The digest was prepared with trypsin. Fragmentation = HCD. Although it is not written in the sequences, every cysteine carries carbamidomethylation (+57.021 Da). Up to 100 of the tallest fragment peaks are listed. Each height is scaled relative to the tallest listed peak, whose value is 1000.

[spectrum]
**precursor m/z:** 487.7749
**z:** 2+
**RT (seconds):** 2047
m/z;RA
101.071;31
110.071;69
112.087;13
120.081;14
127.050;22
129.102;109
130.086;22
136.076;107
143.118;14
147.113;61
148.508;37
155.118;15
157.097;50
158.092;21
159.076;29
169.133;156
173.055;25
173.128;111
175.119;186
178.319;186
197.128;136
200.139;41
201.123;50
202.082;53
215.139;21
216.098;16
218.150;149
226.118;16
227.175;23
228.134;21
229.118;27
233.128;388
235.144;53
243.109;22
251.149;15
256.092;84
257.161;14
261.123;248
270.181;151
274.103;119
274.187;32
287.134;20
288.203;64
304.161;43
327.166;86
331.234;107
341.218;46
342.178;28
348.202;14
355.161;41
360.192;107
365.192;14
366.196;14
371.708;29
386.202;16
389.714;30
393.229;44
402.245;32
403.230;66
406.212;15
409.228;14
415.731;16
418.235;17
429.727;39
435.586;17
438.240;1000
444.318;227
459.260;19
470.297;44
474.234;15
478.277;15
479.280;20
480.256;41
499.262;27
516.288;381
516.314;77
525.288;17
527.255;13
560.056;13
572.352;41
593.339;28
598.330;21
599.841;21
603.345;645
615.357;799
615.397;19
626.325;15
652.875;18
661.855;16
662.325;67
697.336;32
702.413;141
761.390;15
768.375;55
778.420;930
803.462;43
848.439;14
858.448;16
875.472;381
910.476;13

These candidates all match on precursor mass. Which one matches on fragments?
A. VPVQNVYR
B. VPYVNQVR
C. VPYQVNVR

Selected: B, VPYVNQVR. Matches (b and y ions) = 6 for A, 12 for B and 9 for C.

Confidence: 0.99
Interpreted peaks: y7²⁺ = 438.240 | y6 = 778.420 | y5 = 615.357 | internal PY-CO = 233.128 | y4 = 516.288 | y7 = 875.472 | internal PY = 261.123 | y1 = 175.119 | a2 = 169.133 | b2 = 197.128 | b3 = 360.192 | imm(Y) = 136.076 | internal QV-CO = 200.139 | y7-NH3²⁺ = 429.727 | y2 = 274.187 | y3 = 402.245 | imm(Q) = 101.071 | y6²⁺ = 389.714 | b3-H2O = 342.178 | y4-NH3 = 499.262 | internal NQ = 243.109 | y1-NH3 = 158.092 | internal QV = 228.134 | y5-NH3 = 598.330 | b4 = 459.260 | y7-NH3 = 858.448 | internal PYVN = 474.234 | y6-NH3 = 761.390 | y2-NH3 = 257.161 | imm(R-NH3) = 112.087